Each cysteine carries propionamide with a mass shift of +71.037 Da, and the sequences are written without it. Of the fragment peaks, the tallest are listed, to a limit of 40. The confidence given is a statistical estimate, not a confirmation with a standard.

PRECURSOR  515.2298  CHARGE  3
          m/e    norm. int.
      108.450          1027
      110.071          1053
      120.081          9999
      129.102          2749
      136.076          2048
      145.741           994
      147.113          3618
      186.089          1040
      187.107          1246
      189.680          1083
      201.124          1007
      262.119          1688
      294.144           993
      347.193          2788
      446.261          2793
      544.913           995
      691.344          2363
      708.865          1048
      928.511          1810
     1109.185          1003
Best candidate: FNADEFENMVAEK
Posterior probability: 90%
Modified residues: none
Elemental formula: C67H98N16O24S
Error: +1.0 ppm
Intensity explained: 65%
Bond coverage: 5 of 12
Precursor neutral mass: 1542.668 Da
Fragment assignments: y1 +K 147.113, y3 +AE 347.193, y4 +V 446.261, y6 +NM 691.344, b2 +FN 262.119, y1-H2O 129.102, int(NA) 186.089, imm. F 120.081

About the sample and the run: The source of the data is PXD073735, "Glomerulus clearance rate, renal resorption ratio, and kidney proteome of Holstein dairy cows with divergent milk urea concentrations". The sample is from Bos taurus. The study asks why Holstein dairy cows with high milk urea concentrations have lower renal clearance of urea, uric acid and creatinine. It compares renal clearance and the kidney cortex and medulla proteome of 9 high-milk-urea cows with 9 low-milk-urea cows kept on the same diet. Kidney cortex and medulla powder was lysed, separated by SDS-PAGE, and each lane cut into 10 slices for in-gel trypsin digestion. Peptides were run on EASY-nLC 1200 C18 nanoLC with a Q Exactive HF Orbitrap; slice data merged per animal. Experimental condition: strain: German Holstein; material: kidney cortex and medulla; medium: total mixed ration, 15% crude protein. The peptides come from proteins digested with trypsin. Instrument used: Q Exactive HF.